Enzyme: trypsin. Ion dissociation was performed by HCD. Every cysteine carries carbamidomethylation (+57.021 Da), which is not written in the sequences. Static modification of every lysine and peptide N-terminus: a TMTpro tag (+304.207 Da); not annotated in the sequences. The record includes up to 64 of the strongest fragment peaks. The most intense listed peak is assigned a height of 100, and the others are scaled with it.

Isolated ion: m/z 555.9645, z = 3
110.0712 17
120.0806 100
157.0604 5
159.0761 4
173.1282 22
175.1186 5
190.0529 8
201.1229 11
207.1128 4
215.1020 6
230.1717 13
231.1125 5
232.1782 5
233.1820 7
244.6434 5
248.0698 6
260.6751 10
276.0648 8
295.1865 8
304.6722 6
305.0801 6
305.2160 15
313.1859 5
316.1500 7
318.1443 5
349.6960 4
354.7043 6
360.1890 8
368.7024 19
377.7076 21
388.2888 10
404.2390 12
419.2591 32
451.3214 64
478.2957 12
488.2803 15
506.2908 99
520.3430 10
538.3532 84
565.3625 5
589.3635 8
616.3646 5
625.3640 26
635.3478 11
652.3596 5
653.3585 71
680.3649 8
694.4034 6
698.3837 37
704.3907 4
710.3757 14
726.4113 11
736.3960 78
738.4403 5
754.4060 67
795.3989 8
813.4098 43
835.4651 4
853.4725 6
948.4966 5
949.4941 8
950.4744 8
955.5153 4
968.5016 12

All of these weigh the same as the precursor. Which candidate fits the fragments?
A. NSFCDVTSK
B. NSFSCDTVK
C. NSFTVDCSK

C - NSFTVDCSK. Per candidate, the matched b and y ions number 5 for A, 4 for B and 11 for C.

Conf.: 0.99
Peak labels:
* 120.08 = immonium F
* 506.29 = b2
* 538.35 = y2
* 736.40 = b4-H2O
* 653.36 = b3
* 754.41 = b4
* 451.32 = y1
* 813.41 = y4
* 698.38 = y3
* 419.26 = b1
* 625.36 = a3
* 173.13 = internal TV-CO
* 305.22 = intact tag
* 488.28 = b2-H2O
* 968.50 = b6
* 478.30 = a2
* 201.12 = internal TV
* 726.41 = a4
* 635.35 = b3-H2O
* 260.68 = y2-H2O^2
* 520.34 = y2-H2O
* 276.06 = internal DC
* 795.40 = y4-H2O
* 316.15 = internal TVD
* 248.07 = internal CS
* 215.10 = internal VD
* 853.47 = b5
* 349.70 = y3^2
* 835.47 = b5-H2O